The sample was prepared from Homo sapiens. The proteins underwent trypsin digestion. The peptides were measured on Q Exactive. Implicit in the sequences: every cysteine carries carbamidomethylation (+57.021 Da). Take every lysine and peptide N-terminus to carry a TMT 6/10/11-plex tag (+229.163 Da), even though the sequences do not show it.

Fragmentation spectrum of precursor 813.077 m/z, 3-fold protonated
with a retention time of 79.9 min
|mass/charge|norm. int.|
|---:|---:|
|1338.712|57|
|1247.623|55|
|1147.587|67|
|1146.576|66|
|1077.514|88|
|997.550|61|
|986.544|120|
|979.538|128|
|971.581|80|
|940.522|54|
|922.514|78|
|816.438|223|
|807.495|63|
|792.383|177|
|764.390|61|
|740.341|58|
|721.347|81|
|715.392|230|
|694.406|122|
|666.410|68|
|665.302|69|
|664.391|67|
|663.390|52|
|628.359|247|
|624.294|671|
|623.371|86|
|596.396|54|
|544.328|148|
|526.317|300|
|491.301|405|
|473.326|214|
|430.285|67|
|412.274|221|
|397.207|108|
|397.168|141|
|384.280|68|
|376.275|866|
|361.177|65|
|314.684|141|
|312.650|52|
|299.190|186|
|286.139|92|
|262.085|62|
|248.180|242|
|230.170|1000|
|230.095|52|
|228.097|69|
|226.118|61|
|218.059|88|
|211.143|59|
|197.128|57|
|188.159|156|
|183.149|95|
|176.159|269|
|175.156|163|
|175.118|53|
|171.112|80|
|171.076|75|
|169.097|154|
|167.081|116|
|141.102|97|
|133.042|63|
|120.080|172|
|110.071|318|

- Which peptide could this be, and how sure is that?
  S(ph)LNPALDGLTCGLTSHDK - 99%

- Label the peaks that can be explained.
  m/z 230.170: intact tag
m/z 376.275: y1
m/z 624.294: b3
m/z 491.301: y2
m/z 110.071: immonium H
m/z 526.317: b3-H3PO4
m/z 628.359: y3
m/z 715.392: y4
m/z 816.438: y5
m/z 412.274: b2-H3PO4
m/z 792.383: b5
m/z 169.097: int(PA)
m/z 397.168: b1
m/z 314.684: y3 2+
m/z 979.538: b8-H3PO4
m/z 694.406: b5-H3PO4
m/z 986.544: y7
m/z 397.207: int(PALD)
m/z 141.102: int(PA-CO)
m/z 286.139: int(LDG)
m/z 1077.514: b8
m/z 218.059: int(CG)
m/z 623.371: b4-H3PO4
m/z 721.347: b4
m/z 171.112: int(GL)
m/z 922.514: b7-H3PO4
m/z 1147.587: y8 M+1
m/z 1146.576: y8
m/z 807.495: b6-H3PO4
m/z 133.042: immonium C(cam)
m/z 262.085: int(TC)
m/z 764.390: a5
m/z 1247.623: y9